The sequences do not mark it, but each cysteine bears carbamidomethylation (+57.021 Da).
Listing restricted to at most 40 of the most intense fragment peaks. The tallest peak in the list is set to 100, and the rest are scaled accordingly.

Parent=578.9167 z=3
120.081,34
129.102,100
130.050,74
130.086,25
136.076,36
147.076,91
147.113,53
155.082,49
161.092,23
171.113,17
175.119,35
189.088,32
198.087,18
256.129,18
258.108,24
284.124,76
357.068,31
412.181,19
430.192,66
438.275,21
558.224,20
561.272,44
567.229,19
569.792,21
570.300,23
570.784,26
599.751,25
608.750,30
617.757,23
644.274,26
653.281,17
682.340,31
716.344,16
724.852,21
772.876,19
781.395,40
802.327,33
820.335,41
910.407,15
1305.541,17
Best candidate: EFHHGPDPTDTAPGEQ
Confidence: 90%
Mods: none
Formula: C74H103N21O28
Calculated mass: 1733.7281 Da
Mass error: +0.1 ppm
Matched intensity: 45%
Bonds covered: 5 of 15
From protein: Endoplasmic reticulum resident protein 44 (Erp44, Q9D1Q6)
Position in protein: 359-374
Organism: Mus musculus
Observed mass: 1733.728 Da
Termini: one end was not made by the enzyme
Labelled peaks: 147.076 y1; 430.192 y4; 820.335 b7; 567.229 b10²⁺; 617.757 b11²⁺; 1305.541 b12; 653.281 b12²⁺; 130.050 y1-NH3; 258.108 y2-H2O; 412.181 y4-H2O; 802.327 b7-H2O; 558.224 b10-H2O²⁺; 608.750 b11-H2O²⁺; 644.274 b12-H2O²⁺; 284.124 PGE internal; 120.081 imm F

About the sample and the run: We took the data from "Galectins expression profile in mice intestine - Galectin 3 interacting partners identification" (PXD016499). The biological source of the sample is Mus musculus. Sample details: strain: C57BL/6; material: jejunum enterocytes. Enzyme: trypsin. How were the ions fragmented? By HCD.